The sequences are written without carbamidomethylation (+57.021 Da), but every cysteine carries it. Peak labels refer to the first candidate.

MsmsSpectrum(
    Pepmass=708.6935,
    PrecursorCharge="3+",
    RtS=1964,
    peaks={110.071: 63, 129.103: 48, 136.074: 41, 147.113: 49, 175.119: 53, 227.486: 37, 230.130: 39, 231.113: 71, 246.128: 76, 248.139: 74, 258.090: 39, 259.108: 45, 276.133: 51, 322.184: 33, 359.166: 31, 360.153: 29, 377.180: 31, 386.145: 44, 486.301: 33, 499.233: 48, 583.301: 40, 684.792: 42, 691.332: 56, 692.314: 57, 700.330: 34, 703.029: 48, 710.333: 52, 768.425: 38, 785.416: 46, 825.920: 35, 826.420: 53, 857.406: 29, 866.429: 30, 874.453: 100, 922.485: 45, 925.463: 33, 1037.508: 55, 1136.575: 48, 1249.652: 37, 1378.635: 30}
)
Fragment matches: 110.071 is Imm-H, 129.103 is y1-H2O, 147.113 is y1, 248.139 is a2, 258.090 is int(PC), 259.108 is b2-NH3, 276.133 is b2, 359.166 is b3-H2O, 360.153 is b3-NH3, 377.180 is b3, 386.145 is int(PCQ), 486.301 is y4, 499.233 is int(PCQL), 583.301 is y15+++, 785.416 is y7, 825.920 is y14++, 826.420 is y14++ M+1, 874.453 is y15++, 922.485 is y8, 1037.508 is y9, 1136.575 is y10, 1249.652 is y11
Putative IDs:
1) QFTPCQLLVDHANNPNKK 0.99
Molecular formula: C92H146N28O28S
Monoisotopic mass: 2123.0582 Da
Error: +0.2 ppm
Matched intensity: 57%
Bonds covered: 10 of 17
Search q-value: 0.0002
Precursor neutral mass: 2123.059 Da
Order not shown by the fragments: Q1-F2, C5-L7, A12-N14, P15-K17

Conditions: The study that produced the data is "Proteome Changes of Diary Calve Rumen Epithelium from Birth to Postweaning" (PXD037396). The biological source of the sample is Bos taurus. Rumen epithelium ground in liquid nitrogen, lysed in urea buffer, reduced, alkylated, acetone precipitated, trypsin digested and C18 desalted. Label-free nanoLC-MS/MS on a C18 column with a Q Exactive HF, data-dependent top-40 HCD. Sample details: strain: Holstein; material: rumen epithelium. The sample was digested using trypsin. Run on Q Exactive HF, fragmented with HCD.